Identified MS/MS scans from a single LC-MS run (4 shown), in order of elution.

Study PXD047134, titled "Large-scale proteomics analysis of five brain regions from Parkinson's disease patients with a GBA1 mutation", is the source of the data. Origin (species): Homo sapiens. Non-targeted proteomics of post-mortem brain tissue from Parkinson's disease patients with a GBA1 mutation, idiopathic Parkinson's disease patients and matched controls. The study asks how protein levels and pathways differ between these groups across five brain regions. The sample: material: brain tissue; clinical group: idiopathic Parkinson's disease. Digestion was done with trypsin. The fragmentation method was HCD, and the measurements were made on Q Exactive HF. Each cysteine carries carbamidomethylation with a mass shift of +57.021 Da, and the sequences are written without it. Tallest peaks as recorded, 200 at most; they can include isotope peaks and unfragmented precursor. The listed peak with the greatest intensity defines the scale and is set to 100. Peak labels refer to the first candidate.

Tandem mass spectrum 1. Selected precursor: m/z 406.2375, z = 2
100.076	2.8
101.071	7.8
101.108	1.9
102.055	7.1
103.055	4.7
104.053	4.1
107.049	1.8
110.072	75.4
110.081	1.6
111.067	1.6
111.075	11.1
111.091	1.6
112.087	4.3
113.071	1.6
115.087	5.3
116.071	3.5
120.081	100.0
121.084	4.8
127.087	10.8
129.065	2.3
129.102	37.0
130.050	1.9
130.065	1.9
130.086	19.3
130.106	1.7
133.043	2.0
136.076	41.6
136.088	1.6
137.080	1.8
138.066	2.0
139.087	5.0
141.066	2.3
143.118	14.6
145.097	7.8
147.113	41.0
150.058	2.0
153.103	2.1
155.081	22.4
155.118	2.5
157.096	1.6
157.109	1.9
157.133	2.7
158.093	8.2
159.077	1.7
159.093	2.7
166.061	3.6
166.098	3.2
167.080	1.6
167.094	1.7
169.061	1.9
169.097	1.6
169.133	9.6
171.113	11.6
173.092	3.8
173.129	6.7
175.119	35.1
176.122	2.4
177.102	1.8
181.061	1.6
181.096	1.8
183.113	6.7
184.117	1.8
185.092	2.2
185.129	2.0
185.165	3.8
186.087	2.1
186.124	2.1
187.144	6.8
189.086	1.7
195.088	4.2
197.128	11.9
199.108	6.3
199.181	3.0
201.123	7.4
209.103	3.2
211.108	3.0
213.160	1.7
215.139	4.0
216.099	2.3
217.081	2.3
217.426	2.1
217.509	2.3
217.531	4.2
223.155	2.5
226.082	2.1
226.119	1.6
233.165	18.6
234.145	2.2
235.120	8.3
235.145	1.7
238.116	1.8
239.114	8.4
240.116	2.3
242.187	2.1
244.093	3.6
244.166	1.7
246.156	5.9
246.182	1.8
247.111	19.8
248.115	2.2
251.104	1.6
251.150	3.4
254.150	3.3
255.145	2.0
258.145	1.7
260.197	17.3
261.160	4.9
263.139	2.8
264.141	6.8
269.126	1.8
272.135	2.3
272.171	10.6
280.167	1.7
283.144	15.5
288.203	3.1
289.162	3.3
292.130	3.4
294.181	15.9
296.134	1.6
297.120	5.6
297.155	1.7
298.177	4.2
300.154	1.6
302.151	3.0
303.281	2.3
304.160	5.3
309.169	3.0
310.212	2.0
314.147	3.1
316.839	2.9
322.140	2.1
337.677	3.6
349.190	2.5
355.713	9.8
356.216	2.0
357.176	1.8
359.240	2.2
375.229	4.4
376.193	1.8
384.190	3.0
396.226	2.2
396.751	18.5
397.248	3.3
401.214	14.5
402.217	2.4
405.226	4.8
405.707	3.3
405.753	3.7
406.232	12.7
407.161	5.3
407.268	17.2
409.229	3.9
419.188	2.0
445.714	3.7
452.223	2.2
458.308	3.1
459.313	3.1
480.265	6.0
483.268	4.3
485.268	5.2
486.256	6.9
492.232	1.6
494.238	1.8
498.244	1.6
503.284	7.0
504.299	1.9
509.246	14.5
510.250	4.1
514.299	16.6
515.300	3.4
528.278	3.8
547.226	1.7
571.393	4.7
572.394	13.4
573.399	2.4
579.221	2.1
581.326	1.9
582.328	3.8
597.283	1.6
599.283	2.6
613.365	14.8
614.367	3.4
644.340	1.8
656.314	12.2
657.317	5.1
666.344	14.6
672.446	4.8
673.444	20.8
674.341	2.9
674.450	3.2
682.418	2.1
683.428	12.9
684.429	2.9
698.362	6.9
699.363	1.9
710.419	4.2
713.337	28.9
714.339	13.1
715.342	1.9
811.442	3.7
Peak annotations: {"175.119": "y1 +R", "304.160": "y2 +E", "401.214": "y3 +P", "514.299": "y4 +L", "613.365": "y5 +V", "710.419": "y6 +P", "355.713": "y6 2+", "199.108": "b2 +TP", "298.177": "b3 +V", "157.109": "y1-H2O", "158.093": "y1-NH3", "384.190": "y3-NH3", "181.096": "b2-H2O", "280.167": "b3-H2O", "171.113": "a2", "102.055": "imm E", "112.087": "imm R-NH3", "176.122": "y1 13C", "356.216": "y6 2+ 13C", "402.217": "y3 13C", "515.300": "y4 13C", "614.367": "y5 13C"}
Proposed peptides:
1. TPVLPER (prob. 90%)
Probably mixed in: GIPHLVTHDAR (3+), giving y2 246.156, b4 405.226, y4 498.244, y6 698.362, y7 811.442

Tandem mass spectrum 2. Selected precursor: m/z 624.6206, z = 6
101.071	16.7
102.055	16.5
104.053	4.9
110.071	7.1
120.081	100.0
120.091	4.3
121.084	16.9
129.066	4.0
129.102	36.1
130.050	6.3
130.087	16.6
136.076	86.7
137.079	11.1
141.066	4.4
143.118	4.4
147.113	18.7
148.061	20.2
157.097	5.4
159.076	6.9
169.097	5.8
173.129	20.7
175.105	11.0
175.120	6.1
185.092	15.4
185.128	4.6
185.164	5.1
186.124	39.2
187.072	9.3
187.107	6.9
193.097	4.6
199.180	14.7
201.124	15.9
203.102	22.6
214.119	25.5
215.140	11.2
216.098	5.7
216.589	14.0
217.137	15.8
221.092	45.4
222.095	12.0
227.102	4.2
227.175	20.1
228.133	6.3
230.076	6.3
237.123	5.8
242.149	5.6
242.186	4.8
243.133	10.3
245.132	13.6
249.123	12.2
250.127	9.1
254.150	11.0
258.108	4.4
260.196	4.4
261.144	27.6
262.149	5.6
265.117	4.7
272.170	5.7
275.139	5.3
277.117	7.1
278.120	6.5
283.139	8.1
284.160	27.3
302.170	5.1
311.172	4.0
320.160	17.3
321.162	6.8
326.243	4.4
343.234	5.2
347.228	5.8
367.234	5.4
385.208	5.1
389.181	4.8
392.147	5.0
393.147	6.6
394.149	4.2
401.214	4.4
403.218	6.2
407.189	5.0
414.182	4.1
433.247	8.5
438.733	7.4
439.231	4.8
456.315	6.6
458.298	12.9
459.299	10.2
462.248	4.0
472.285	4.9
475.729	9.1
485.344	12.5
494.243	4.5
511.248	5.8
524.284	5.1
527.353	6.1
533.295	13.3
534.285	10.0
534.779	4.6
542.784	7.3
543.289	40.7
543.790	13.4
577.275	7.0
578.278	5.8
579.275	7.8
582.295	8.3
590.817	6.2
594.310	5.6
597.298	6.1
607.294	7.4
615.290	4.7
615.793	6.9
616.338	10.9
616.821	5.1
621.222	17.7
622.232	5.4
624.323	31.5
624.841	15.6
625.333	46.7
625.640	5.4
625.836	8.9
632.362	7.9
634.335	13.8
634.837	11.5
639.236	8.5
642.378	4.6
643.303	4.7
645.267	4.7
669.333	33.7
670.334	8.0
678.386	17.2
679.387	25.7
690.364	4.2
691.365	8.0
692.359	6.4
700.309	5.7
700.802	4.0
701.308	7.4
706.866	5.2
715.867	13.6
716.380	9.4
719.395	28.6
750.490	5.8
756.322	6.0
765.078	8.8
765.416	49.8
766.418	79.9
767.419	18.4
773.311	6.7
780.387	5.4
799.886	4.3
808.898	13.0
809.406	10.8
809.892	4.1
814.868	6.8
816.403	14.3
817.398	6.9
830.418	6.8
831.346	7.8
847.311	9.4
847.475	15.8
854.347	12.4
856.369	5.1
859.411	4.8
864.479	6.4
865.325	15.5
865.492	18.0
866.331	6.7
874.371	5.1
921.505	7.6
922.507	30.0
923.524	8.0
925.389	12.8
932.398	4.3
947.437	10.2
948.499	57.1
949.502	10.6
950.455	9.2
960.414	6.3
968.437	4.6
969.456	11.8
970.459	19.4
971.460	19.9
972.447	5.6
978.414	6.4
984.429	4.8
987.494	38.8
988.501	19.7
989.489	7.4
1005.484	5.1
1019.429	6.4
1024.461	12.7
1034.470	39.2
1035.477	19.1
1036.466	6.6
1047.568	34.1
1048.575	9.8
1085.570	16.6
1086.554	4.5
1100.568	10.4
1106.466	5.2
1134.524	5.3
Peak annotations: {"147.113": "y1 +K", "485.344": "y4 +PLK", "750.490": "y6 +HK", "590.817": "y10 2+", "634.335": "y11 2+ +S", "715.867": "y12 2+ +Y", "780.387": "y13 2+ +E", "808.898": "y14 2+ +G", "639.236": "b6", "865.325": "b8 +PE", "978.414": "b9 +I", "1106.466": "b10 +Q", "129.102": "y1-H2O", "130.087": "y1-NH3", "706.866": "y12-H2O 2+", "799.886": "y14-H2O 2+", "621.222": "b6-H2O", "102.055": "a1", "101.071": "imm Q", "104.053": "imm M", "110.071": "imm H", "120.081": "imm F", "136.076": "imm Y", "121.084": "imm F 13C", "137.079": "imm Y 13C", "622.232": "b6-H2O 13C", "634.837": "y11 2+ 13C", "809.406": "y14 2+ 13C", "866.331": "b8 13C"}
Proposed peptides:
1. EDAHADPEIQPMKEDDGTFGEYSDAEDHKPLKK (prob. 90%)
Probably mixed in: TTVTQSVADSLK (2+), giving b2 203.102, y2 260.196, b3 302.170, y3 347.228, b4 403.218, y5 533.295, y6 632.362, y7 719.395, y9 948.499, y10 1047.568

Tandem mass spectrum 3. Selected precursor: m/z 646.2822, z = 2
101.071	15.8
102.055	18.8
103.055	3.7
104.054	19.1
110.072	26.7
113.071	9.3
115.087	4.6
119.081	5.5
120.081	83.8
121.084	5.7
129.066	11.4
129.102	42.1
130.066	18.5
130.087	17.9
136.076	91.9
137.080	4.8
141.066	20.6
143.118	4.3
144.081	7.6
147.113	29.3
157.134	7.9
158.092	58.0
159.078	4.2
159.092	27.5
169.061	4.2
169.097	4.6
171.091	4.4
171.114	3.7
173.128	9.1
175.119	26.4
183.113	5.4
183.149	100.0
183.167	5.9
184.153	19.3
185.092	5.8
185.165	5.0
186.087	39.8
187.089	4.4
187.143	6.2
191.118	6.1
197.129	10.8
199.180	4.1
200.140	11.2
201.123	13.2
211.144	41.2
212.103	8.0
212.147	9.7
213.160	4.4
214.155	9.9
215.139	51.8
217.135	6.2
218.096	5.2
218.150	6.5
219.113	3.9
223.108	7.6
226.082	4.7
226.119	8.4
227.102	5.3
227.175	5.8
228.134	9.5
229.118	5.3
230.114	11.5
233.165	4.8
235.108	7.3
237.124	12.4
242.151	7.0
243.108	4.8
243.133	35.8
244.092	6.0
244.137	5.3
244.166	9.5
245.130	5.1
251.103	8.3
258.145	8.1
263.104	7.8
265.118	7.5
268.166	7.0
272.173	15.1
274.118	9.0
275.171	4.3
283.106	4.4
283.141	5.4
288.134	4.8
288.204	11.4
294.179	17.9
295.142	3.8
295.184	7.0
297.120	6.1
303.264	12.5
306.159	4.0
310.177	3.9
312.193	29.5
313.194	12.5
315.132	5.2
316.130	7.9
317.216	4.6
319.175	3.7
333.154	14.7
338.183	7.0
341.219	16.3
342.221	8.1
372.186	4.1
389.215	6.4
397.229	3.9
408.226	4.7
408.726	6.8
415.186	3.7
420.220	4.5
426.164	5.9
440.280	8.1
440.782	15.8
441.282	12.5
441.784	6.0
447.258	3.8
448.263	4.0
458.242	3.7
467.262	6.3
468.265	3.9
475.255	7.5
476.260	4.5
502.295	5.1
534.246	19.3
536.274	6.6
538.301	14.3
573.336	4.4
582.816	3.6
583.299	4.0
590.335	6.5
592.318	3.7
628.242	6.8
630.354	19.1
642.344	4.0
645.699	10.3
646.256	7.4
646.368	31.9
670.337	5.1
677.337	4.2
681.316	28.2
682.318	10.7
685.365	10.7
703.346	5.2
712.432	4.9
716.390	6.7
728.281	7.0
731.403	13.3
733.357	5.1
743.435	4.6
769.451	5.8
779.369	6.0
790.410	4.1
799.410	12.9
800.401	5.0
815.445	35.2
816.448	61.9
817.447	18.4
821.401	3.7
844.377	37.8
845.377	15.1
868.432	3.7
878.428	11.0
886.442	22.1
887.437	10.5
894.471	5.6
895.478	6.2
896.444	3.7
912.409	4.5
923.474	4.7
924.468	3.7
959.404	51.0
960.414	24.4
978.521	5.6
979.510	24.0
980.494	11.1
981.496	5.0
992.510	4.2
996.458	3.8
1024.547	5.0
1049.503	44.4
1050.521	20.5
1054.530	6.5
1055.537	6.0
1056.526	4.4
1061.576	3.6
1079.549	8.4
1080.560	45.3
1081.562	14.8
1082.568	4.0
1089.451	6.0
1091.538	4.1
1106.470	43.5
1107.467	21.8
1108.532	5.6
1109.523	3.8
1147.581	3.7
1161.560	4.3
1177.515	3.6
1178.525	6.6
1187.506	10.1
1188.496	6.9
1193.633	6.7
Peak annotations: {"175.119": "y1 +R", "306.159": "y2 +M", "534.246": "y4 +NN", "681.316": "y5 +F", "844.377": "y6 +Y", "959.404": "y7 +D", "1106.470": "y8 +F", "1177.515": "y9 +A", "186.087": "b2 +NA", "333.154": "b3 +F", "1089.451": "y8-NH3", "169.061": "b2-NH3", "316.130": "b3-NH3", "158.092": "a2", "426.164": "FDY internal", "104.054": "imm M", "120.081": "imm F", "136.076": "imm Y", "121.084": "imm F 13C", "137.080": "imm Y 13C", "187.089": "b2 13C", "682.318": "y5 13C", "845.377": "y6 13C", "960.414": "y7 13C", "1107.467": "y8 13C"}
Proposed peptides:
1. NAFDYFNNMR (prob. 99%)
Probably mixed in: LEYSNFSIRY (2+), giving b2 243.133, y2 338.183, y4 538.301, y5 685.365, y6 799.410, y7 886.442, y8 1049.503

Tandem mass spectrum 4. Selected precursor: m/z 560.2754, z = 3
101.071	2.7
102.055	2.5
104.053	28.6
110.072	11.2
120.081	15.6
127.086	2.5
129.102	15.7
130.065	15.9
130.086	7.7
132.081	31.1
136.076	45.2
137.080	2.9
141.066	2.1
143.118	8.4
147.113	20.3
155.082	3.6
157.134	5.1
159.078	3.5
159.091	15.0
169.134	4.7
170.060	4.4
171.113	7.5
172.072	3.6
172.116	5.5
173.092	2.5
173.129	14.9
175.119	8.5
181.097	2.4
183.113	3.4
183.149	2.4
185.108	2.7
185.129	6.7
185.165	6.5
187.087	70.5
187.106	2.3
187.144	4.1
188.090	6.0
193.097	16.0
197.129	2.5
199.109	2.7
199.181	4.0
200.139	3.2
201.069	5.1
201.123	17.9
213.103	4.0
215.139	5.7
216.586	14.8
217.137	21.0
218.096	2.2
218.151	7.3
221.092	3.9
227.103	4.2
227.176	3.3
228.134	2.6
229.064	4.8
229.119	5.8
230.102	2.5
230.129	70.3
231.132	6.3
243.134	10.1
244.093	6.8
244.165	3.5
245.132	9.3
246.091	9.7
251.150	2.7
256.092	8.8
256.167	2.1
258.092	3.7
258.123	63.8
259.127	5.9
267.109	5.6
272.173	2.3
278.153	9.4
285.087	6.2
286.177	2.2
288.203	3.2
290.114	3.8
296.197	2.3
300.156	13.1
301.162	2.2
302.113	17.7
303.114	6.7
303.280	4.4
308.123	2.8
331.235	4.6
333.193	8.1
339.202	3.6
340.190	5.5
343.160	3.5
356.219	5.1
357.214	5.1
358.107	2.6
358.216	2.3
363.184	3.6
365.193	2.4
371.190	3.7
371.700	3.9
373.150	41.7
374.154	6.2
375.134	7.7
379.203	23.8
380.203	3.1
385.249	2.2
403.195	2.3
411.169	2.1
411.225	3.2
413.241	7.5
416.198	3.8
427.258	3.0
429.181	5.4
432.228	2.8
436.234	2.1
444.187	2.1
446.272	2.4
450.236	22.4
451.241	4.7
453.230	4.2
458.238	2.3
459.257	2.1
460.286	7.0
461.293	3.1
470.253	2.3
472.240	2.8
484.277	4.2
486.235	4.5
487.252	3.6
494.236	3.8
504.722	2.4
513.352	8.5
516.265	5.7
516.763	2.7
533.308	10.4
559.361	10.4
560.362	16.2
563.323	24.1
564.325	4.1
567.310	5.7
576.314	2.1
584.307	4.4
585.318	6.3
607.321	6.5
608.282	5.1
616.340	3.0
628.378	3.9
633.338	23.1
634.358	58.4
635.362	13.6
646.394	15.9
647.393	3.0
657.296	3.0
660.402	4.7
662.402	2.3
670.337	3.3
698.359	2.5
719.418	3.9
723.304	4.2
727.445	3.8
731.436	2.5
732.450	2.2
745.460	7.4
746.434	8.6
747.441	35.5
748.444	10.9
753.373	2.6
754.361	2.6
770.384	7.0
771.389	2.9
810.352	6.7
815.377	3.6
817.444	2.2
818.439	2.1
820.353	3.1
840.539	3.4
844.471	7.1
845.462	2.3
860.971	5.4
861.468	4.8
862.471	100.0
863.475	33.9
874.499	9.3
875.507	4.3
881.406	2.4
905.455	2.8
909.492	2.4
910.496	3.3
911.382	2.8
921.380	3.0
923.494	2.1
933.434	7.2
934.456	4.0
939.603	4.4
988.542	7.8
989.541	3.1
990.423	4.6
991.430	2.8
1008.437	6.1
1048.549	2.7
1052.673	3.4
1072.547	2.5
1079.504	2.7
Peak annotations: {"175.119": "y1 +R", "379.203": "y3 +FG", "494.236": "y4 +D", "608.282": "y5 +N", "723.304": "y6 +D", "911.382": "y8 +TS", "1008.437": "y9 +P", "504.722": "y9 2+", "245.132": "b2 +MI", "487.252": "b4 +LE", "990.423": "y9-H2O", "217.137": "a2", "102.055": "imm E", "104.053": "imm M", "120.081": "imm F", "380.203": "y3 13C", "991.430": "y9-H2O 13C"}
Proposed peptides:
1. MILEIAPTSDNDFGR (prob. 90%)
Probably mixed in: AWDIAIATMK (2+), giving y1 147.113, b2 258.123, y2 278.153, b3 373.150, y4 450.236, b4 486.235, y5 563.323, y6 634.358, y7 747.441, y8 862.471, y9 1048.549